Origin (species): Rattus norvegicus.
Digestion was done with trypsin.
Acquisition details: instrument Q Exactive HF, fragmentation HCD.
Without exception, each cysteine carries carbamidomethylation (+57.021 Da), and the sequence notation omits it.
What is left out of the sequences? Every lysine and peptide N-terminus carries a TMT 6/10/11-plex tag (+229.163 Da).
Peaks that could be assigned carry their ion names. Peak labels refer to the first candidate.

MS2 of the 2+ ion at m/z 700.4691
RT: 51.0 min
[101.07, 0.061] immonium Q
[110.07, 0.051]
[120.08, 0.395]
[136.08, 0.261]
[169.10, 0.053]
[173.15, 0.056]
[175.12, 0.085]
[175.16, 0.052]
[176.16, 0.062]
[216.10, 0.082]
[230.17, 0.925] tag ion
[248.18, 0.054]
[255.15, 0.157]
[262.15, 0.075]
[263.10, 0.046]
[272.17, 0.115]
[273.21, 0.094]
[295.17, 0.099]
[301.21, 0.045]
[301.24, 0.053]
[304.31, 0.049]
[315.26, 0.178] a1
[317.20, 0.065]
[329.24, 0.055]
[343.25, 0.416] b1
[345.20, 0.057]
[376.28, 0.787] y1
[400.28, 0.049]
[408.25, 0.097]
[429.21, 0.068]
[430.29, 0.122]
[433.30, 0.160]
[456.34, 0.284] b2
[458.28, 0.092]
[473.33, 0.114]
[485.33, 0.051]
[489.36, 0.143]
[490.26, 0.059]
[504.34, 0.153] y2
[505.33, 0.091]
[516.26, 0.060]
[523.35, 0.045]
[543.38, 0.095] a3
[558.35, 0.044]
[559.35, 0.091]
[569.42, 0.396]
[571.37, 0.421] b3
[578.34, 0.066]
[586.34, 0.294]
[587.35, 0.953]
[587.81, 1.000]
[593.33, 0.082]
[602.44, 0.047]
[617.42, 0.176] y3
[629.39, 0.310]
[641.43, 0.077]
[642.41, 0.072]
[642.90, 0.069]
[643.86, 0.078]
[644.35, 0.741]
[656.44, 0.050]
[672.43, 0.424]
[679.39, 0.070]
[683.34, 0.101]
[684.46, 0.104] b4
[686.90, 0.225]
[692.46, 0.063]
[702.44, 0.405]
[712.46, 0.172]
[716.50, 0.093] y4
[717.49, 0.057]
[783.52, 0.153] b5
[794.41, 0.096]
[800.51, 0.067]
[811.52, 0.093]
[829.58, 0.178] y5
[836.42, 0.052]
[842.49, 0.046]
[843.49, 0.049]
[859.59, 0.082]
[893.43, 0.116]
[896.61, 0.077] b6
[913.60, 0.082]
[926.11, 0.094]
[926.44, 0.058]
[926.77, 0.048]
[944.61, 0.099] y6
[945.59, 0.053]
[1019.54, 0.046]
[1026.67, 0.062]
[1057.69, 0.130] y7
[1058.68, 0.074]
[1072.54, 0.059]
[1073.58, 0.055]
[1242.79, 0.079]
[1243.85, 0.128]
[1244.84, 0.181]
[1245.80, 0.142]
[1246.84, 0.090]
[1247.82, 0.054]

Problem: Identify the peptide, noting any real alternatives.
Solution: IIDLVLQK
Reliability: confident
Likely co-fragmented peptide: QGLLAVFDAYDTSDK/3 at m/z 701.05, with 578.34 = y3, 679.39 = y4, 712.46 = b5, 811.52 = b6